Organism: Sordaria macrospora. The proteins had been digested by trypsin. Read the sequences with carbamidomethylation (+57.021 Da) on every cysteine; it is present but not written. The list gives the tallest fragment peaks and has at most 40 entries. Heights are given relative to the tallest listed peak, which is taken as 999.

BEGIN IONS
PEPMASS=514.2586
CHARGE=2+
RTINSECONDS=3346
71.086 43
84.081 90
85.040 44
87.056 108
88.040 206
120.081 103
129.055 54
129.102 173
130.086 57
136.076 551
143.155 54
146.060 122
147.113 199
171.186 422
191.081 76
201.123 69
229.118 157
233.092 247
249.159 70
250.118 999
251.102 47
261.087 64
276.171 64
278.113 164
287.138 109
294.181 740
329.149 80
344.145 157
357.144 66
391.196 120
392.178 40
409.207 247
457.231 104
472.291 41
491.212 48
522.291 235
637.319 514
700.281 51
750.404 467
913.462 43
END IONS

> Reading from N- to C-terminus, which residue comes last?
K, lysine.

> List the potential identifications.
NYLDIDFK [almost certain, 99%]

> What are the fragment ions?
250.118: a2, 294.181: y2, 136.076: imm(Y), 637.319: y5, 750.404: y6, 409.207: y3, 522.291: y4, 88.040: imm(D), 147.113: y1, 129.102: y1-18, 278.113: b2, 229.118: int LD, 344.145: int DID, 391.196: b3, 87.056: a1, 457.231: int LDID, 120.081: imm(F), 84.081: imm(K-17), 201.123: int LD-28, 261.087: b2-17, 276.171: y2-18, 130.086: y1-17, 491.212: int DIDF, 913.462: y7, 392.178: y3-17

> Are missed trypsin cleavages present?
It has none.

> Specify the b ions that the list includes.
b2 and b3.

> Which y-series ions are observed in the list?
y1, y2, y3, y4, y5, y6 and y7.